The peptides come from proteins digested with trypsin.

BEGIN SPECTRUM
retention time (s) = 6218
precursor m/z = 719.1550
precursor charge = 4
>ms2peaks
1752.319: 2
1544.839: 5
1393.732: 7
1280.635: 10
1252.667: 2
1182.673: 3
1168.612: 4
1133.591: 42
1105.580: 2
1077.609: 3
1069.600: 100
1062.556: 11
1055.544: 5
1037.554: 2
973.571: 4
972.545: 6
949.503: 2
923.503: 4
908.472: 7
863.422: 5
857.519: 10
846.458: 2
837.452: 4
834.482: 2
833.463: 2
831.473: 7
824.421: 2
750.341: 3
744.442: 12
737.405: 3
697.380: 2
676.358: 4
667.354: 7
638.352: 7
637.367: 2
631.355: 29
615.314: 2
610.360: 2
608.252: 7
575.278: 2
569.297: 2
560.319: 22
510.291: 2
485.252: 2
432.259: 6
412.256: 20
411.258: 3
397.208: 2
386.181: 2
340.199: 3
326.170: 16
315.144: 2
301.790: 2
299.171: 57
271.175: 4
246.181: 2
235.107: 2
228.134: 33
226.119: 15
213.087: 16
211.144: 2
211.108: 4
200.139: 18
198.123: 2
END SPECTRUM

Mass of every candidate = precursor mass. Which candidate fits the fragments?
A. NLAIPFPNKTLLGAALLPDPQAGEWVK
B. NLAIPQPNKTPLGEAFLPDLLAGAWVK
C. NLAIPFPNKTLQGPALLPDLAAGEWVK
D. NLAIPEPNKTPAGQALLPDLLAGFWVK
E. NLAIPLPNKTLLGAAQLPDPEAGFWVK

B
Ion matches (b and y): 5 for A, 17 for B, 5 for C, 6 for D and 6 for E.

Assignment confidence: 99%
What each peak is: 246.181 y2 | 432.259 y3 | 560.319 y5 | 631.355 y6 | 744.442 y7 | 857.519 y8 | 972.545 y9 | 1069.600 y10 | 1182.673 y11 | 228.134 b2 | 299.171 b3 | 412.256 b4 | 637.367 b6 | 1077.609 b10 | 737.405 b14++ | 1544.839 b15 | 846.458 b16++ | 211.108 b2-NH3 | 837.452 b16-H2O++ | 200.139 a2 | 271.175 a3 | 198.123 internal PQ-CO | 211.144 internal IP | 213.087 internal PD | 226.119 internal PQ | 315.144 internal GAW | 326.170 internal LPD | 340.199 internal PNK | 386.181 internal AGAW | 397.208 internal PLGE | 510.291 internal PDLLA | 615.314 internal PLGEAF